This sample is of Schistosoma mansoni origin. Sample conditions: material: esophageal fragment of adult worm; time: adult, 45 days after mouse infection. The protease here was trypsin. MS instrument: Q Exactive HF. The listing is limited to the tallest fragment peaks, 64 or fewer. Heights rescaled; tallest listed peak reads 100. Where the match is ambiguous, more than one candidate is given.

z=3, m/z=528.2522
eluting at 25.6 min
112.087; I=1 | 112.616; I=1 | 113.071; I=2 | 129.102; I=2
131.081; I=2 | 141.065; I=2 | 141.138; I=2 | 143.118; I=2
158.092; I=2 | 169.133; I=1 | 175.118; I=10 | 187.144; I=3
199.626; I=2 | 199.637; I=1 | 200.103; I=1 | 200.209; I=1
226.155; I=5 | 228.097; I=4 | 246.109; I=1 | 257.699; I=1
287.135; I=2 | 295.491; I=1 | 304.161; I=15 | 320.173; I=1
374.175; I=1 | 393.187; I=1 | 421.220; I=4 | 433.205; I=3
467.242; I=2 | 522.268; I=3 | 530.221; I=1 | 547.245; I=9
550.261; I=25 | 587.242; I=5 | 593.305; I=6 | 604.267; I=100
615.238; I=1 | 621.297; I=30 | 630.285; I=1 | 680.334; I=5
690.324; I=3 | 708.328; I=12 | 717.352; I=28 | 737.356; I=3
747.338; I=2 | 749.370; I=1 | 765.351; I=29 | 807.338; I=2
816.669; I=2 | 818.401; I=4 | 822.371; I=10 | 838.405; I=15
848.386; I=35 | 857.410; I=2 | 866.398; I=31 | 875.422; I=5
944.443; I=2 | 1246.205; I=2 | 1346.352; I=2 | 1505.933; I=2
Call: RYTEASGTLGNEER [0.99]
PTMs: none | Share of listed intensity explained: 88% | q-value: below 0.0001 | Organism: Schistosoma mansoni | Measured neutral mass: 1581.735 Da | Order not shown by the fragments: R1-Y2
Annotated peaks: 112.087 [immonium R-NH3], 158.092 [y(1)-NH3], 175.118 [y(1)], 228.097 [SGT-H2O internal], 246.109 [SGT internal], 287.135 [y(2)-NH3], 304.161 [y(2)], 320.173 [b(2)], 374.175 [b(7)-H2O(2+)], 421.220 [b(3)], 433.205 [y(3)], 522.268 [a(4)], 530.221 [y(4)-NH3], 547.245 [y(4)], 550.261 [b(4)], 587.242 [y(5)-NH3], 593.305 [a(5)], 604.267 [y(5)], 621.297 [b(5)], 680.334 [a(6)], 690.324 [b(6)-H2O], 708.328 [b(6)], 717.352 [y(6)], 737.356 [a(7)], 747.338 [b(7)-H2O], 765.351 [b(7)], 818.401 [y(7)], 838.405 [a(8)], 848.386 [b(8)-H2O], 857.410 [y(8)-H2O], 866.398 [b(8)], 875.422 [y(8)], 944.443 [y(9)-H2O]